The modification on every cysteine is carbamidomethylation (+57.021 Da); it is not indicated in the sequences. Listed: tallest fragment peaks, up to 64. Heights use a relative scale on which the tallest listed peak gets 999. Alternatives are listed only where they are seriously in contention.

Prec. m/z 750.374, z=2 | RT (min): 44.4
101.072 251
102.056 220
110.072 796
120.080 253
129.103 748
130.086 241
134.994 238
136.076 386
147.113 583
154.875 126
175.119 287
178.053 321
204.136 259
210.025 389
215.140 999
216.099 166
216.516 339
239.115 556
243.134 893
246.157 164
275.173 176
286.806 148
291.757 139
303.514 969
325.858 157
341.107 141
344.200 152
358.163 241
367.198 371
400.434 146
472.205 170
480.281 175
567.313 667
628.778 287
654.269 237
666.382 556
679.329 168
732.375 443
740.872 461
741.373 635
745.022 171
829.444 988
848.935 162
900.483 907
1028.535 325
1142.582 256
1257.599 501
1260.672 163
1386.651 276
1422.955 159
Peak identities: 147.113 = y1 +K, 367.198 = y3 +GY, 480.281 = y4 +L, 567.313 = y5 +S, 666.382 = y6 +V, 829.444 = y7 +Y, 900.483 = y8 +A, 1028.535 = y9 +Q, 1142.582 = y10 +N, 1257.599 = y11 +D, 1386.651 = y12 +E, 243.134 = b2 +IE, 358.163 = b3 +D, 472.205 = b4 +N, 129.103 = y1-H2O, 130.086 = y1-NH3, 654.269 = b6-NH3, 215.140 = a2, 741.373 = precursor-H2O 2+, 101.072 = Q immonium, 102.056 = E immonium, 136.076 = Y immonium
Candidate: IEDNQAYVSLGYK
P(correct): 0.99
Mods: none
Matched intensity: 57%
Cleavages seen: 11 of 12
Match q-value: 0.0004
Protein match: 30S ribosomal protein S1 (rpsA, A0ABT6THN4)
Residues: 49-61
Precursor neutral mass: 1498.733 Da
Stretches of unproven order: G11-Y12

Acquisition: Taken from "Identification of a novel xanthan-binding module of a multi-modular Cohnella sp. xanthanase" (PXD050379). This one is from Cohnella sp. Sample details: strain: 56 VKM B-36720; genome: JAZDQE000000000; material: culture supernatant (secretome); extract: in-gel tryptic digest. Enzyme: trypsin. Mass spectrometer Q Exactive HF, fragmentation HCD.